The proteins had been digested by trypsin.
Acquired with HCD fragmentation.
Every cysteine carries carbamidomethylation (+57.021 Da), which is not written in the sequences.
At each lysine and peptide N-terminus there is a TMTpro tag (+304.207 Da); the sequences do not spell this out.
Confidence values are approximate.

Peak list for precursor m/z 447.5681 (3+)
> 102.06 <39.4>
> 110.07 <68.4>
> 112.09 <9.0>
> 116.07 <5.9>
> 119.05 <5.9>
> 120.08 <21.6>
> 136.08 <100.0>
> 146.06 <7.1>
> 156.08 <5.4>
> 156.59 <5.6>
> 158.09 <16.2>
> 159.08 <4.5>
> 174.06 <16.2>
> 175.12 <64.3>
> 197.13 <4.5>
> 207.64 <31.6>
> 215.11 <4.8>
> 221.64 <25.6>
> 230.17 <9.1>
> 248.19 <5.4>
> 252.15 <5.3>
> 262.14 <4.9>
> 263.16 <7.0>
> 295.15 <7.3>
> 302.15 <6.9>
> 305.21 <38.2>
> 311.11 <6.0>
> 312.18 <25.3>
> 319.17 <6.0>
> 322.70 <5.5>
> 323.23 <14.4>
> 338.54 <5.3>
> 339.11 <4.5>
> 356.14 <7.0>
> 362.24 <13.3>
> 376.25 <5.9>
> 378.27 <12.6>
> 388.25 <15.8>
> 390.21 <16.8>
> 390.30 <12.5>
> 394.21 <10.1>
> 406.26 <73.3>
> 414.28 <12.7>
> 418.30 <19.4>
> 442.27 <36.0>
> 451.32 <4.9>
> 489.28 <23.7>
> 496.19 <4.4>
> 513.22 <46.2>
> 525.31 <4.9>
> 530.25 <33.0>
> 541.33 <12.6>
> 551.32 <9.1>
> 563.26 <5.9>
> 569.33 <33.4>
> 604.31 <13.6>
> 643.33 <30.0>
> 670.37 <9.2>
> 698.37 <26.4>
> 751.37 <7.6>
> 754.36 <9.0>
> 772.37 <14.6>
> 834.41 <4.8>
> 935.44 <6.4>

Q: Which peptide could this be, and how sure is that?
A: TYEIW(diox)HR
Confidence in the match: 90%

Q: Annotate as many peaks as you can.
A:
- 175.12: y1
- 312.18: y2
- 156.59: y2++
- 530.25: y3
- 643.33: y4
- 215.11: y4+++
- 772.37: y5
- 935.44: y6
- 406.26: b1
- 569.33: b2
- 698.37: b3
- 158.09: y1-NH3
- 295.15: y2-NH3
- 513.22: y3-NH3
- 754.36: y5-H2O
- 551.32: b2-H2O
- 378.27: a1
- 541.33: a2
- 670.37: a3
- 356.14: W(diox)H internal
- 102.06: imm E
- 110.07: imm H
- 112.09: imm R-NH3
- 136.08: imm Y
- 305.21: tag ion